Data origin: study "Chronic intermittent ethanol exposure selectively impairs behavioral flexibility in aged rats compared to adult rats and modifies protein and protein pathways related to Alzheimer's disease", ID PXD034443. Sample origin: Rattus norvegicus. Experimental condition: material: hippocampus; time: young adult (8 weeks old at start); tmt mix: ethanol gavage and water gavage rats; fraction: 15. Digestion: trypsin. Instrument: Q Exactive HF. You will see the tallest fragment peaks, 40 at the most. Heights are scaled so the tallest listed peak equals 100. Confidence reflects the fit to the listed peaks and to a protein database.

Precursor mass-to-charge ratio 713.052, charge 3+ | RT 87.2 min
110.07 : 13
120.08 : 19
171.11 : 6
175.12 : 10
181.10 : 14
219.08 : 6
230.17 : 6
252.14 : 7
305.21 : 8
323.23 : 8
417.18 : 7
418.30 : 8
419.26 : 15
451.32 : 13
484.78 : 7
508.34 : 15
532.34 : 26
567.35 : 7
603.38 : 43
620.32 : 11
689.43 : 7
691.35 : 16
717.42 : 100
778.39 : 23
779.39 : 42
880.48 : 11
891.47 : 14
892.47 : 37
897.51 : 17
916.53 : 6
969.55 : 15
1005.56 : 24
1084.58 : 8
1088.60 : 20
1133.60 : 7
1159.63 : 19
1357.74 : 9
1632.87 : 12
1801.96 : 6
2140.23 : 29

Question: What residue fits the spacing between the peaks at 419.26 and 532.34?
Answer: Gap 113.08: leucine or isoleucine (L/I), residue mass 113.08.

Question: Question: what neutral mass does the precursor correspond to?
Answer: Computed: 2136.134 Da. Method: (m/z − 1.00728) × 3.

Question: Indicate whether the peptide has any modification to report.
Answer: Yes. What should be reported: a TMTpro tag on the N-terminus and oxidation on M8.

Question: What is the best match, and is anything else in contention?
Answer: [TMTpro]-NIANPTAM[Oxidation]LLSASNMLR
Confidence: 99%
Alternative assignments: none close

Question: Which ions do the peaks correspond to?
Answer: y1+ (175.12), internal AM[Oxidation] (219.08), tag ion (305.21), internal PTAM[Oxidation] (417.18), b1+ (419.26), b2+ (532.34), b3+ (603.38), y5+ (620.32), a4+ (689.43), y6+ (691.35), b4+ (717.42), y7+ (778.39), y8+ (891.47), b6-H2O+ (897.51), b8+ (1133.60)